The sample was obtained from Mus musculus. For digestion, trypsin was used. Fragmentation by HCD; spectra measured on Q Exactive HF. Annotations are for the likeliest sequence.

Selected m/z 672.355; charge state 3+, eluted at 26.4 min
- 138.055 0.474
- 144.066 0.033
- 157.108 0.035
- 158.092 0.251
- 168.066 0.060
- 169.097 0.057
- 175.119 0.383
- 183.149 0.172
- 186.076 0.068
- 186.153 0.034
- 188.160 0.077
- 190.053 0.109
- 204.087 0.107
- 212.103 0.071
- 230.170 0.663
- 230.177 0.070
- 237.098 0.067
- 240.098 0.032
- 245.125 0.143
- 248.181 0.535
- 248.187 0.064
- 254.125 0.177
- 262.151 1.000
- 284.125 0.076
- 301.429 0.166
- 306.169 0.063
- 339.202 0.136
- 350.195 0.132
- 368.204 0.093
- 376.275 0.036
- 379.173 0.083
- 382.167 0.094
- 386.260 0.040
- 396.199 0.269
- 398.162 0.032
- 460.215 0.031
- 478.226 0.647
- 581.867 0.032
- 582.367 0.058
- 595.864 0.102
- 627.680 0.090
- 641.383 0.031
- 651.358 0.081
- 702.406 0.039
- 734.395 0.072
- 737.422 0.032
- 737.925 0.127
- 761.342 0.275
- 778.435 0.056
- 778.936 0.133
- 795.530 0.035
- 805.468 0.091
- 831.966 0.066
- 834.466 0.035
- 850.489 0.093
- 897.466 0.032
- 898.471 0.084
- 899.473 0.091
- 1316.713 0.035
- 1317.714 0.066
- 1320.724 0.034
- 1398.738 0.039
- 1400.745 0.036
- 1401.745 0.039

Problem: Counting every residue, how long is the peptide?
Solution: A total of 15 residues.

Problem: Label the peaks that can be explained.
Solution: 175.12 is y1 +R | 262.15 is y2 +S | 478.23 is y4 +SE | 761.34 is y7 +PAD | 778.44 is y12^2 | 190.05 is b1 +[Acetyl]-M[Oxidation] | 897.47 is b7 | 157.11 is y1-H2O | 158.09 is y1-NH3 | 245.13 is y2-NH3 | 460.22 is y4-H2O | 240.10 is b2-CH4SO | 396.20 is b3-CH4SO | 734.40 is b6-CH4SO | 284.13 is internal PAD | 339.20 is internal PIQ | 368.20 is internal NRP | 641.38 is internal K[TMT6plex]PAD | 795.53 is internal PIQVK[TMT6plex] | 230.17 is whole tag

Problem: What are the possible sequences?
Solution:
1. [Acetyl]-M[Oxidation]NRPIQVK[TMT6plex]PADSESR | 0.99

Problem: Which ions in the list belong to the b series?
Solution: b1 and b7.

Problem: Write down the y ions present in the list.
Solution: y1, y2, y4, y7 and y12.